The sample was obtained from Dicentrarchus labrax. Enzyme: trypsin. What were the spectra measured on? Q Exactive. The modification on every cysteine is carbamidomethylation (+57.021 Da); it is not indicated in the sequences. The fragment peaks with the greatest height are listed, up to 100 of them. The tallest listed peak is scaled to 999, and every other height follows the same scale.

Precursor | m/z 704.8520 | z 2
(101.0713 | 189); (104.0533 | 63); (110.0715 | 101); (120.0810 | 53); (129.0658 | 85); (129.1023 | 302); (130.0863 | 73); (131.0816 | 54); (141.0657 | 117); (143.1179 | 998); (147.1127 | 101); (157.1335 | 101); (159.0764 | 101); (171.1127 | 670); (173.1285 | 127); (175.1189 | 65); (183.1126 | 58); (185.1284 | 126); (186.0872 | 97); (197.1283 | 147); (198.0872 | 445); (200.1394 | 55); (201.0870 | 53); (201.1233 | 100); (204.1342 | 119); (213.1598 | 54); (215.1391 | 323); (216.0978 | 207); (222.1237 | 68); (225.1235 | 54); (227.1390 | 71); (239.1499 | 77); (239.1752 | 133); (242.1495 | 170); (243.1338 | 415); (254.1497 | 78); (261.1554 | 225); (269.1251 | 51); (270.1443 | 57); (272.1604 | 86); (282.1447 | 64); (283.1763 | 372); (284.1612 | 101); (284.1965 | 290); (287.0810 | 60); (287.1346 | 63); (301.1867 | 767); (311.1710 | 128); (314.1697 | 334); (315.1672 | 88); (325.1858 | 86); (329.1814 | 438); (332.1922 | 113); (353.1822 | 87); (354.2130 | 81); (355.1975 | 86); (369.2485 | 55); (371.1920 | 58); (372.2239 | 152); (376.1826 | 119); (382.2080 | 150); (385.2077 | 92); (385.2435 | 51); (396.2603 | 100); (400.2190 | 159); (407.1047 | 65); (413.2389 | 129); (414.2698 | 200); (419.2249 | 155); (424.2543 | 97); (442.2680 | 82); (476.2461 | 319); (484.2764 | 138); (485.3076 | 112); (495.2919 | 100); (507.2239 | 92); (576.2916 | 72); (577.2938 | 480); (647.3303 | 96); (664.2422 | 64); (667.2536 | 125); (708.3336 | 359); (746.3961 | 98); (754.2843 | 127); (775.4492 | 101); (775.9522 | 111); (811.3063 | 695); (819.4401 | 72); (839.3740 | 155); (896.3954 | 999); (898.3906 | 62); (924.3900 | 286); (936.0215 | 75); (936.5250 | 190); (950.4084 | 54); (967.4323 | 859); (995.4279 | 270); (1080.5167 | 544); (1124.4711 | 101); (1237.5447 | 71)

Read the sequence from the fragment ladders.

With a charge of 2+, the precursor at m/z 704.8520 amounts to 1407.689 Da as a neutral molecule.

y ions read from the C-terminal end; the starting point is water plus a proton (19.018):
y1 147.1127: +128.0949 = K
y2 204.1342: +57.0215 = G
y3 332.1922: +128.0580 = Q
y4 419.2249: +87.0327 = S
y5 476.2461: +57.0212 = G
y6 577.2938: +101.0477 = T
y7 708.3336: +131.0398 = M
y8 839.3740: +131.0404 = M
y9 896.3954: +57.0214 = G
y10 967.4323: +71.0369 = A
y11 1080.5167: +113.0844 = L/I
MH+ exceeds the last y ion by 328.18, corresponding to unidentified residues

Starting from a proton (1.007), the b series reads from the N-terminus:
b2 159.0764: +158.0691 = possibly A + S, or G + T
b3 216.0978: +57.0214 = G
b4 329.1814: +113.0836 = L/I
b5 442.2680: +113.0866 = L/I

These singly charged ions give only part of the sequence: <gap 158.0691>GLLAGMMTGSQGK. L = Leu or Ile.

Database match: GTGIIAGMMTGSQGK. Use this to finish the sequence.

GT accounts for the 158.0691 gap (calc. 158.069).
Whole peptide: calculated 1407.685 Da, measured 1407.689.

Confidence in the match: firm, 99%
Matched peaks: 101.0713 is imm Q, 104.0533 is imm M, 129.1023 is y1-H2O, 130.0863 is y1-NH3, 131.0816 is a2, 141.0657 is b2-H2O, 147.1127 is y1, 159.0764 is b2, 198.0872 is b3-H2O, 204.1342 is y2, 216.0978 is b3, 242.1495 is int. IAG, 254.1497 is int. TGI-H2O, 272.1604 is int. TGI, 284.1965 is int. GII, 301.1867 is a4, 311.1710 is b4-H2O, 315.1672 is y3-NH3, 329.1814 is b4, 332.1922 is y3, 385.2435 is int. TGII, 414.2698 is a5, 419.2249 is y4, 424.2543 is b5-H2O, 442.2680 is b5, 476.2461 is y5, 495.2919 is b6-H2O, 577.2938 is y6, 708.3336 is y7, 839.3740 is y8, 896.3954 is y9, 950.4084 is y10-NH3, 967.4323 is y10, 1080.5167 is y11